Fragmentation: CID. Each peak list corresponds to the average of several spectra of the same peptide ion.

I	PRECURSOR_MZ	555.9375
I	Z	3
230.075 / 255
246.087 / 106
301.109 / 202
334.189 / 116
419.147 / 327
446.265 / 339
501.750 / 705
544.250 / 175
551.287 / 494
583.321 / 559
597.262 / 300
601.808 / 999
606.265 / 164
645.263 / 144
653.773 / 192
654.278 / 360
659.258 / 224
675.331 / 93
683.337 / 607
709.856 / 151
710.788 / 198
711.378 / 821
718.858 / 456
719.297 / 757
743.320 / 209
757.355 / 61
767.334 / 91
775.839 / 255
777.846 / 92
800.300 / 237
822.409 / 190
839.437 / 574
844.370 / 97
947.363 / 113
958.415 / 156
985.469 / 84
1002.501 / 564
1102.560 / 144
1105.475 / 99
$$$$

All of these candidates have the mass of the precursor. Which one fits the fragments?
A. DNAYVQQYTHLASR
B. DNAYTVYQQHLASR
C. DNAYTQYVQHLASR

Answer: B (DNAYTVYQQHLASR). b and y ion matches: 7 for A, 12 for B and 9 for C.

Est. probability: 0.99
Peaks accounted for: 230.08 b2, 301.11 b3, 446.27 y4, 501.75 y8^2+, 551.29 y9^2+, 583.32 y5, 601.81 y10^2+, 683.34 y11^2+, 709.86 y12-H2O^2+, 711.38 y6, 718.86 y12^2+, 822.41 y7-NH3, 839.44 y7, 985.47 y8-NH3, 1002.50 y8